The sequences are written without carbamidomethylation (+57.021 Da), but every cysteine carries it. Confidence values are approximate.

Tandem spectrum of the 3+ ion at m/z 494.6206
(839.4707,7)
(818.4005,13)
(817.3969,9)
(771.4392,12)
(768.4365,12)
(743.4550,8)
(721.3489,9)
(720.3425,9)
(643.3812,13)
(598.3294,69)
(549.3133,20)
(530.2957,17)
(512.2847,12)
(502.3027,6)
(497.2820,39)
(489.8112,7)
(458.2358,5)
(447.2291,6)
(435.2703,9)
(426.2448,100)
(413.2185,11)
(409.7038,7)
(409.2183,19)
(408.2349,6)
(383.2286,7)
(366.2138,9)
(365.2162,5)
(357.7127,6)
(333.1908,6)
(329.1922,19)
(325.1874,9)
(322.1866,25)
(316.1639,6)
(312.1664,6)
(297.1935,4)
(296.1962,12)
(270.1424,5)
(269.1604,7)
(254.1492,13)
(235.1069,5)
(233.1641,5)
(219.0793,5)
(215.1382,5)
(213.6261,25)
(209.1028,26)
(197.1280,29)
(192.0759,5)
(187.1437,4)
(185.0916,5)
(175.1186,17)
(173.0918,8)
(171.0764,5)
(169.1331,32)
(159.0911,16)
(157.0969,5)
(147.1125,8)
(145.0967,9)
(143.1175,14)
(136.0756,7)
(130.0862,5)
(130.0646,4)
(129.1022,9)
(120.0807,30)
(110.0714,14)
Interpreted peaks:
175.1186 y1
329.1922 y3
426.2448 y4
213.6261 y4²⁺
497.2820 y5
598.3294 y6
768.4365 y8
839.4707 y9
197.1280 b2
296.1962 b3
383.2286 b4
530.2957 b5
643.3812 b6
771.4392 b8
312.1664 y3-NH3
408.2349 y4-H2O
409.2183 y4-NH3
365.2162 b4-H2O
512.2847 b5-H2O
169.1331 a2
502.3027 a5
145.0967 TA-CO internal
173.0918 TA internal
187.1437 IT-CO internal
215.1382 IT internal
235.1069 SF internal
270.1424 TAP internal
120.0807 imm(F)
Assignment: PVVSFIAGITAPPGR (99%)
Elemental formula: C69H112N18O18; Monoisotopic mass: 1480.8402 Da; Error: -0.2 ppm; Explained intensity: 62%; Bonds covered: 12 of 14; Species: Mus musculus; Residues whose order the peaks leave open: P1-V2, P13-G14

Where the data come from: The sample was taken from Mus musculus. The sample: genotype: wild type. Enzyme: trypsin. Instrument = Q Exactive Plus; fragmentation = HCD.